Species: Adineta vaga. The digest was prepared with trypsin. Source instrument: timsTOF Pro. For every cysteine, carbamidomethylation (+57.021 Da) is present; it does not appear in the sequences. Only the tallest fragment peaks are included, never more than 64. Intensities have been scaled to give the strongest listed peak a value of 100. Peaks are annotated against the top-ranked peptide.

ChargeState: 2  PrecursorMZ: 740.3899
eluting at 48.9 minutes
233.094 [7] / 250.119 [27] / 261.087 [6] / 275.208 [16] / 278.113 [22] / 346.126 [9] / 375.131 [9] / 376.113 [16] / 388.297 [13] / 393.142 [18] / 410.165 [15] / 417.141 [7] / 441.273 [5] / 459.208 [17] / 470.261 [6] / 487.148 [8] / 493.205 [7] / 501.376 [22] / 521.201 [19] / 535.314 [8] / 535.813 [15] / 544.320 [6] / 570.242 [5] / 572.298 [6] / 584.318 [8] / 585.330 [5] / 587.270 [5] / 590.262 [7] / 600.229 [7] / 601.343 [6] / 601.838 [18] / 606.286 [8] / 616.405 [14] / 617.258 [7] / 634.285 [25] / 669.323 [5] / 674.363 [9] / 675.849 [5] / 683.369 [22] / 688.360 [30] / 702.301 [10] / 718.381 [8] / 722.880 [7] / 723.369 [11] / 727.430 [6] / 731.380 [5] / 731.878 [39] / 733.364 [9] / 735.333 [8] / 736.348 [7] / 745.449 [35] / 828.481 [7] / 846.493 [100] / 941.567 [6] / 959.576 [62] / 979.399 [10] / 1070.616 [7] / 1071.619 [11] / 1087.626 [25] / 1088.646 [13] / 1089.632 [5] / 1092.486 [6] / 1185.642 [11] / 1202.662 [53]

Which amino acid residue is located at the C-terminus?
Lysine, K.

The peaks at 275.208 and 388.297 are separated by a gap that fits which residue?
The peaks are 113.089 apart, matching leucine or isoleucine (L/I) with residue mass 113.084.

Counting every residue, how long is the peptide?
Residue count: 13.

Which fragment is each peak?
a2 250.119
b2-NH3 261.087
y2 275.208
b2 278.113
b3-H2O 375.131
b3-NH3 376.113
y3 388.297
b3 393.142
y4 501.376
y10-H2O 2+ 535.314
y10-NH3 2+ 535.813
y10 2+ 544.320
int PSSSN(deam)L 587.270
y11 2+ 601.838
y5 616.405
parent-H2O 2+ 731.380
parent-NH3 2+ 731.878
b9 979.399
y10-NH3 1070.616
y10 1087.626
b10 1092.486
y11-NH3 1185.642
y11 1202.662

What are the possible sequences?
#1 YNDIPSSSN(deam)LLKK (very strong, 98%)

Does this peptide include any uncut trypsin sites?
Yes: after K12 (1 in all).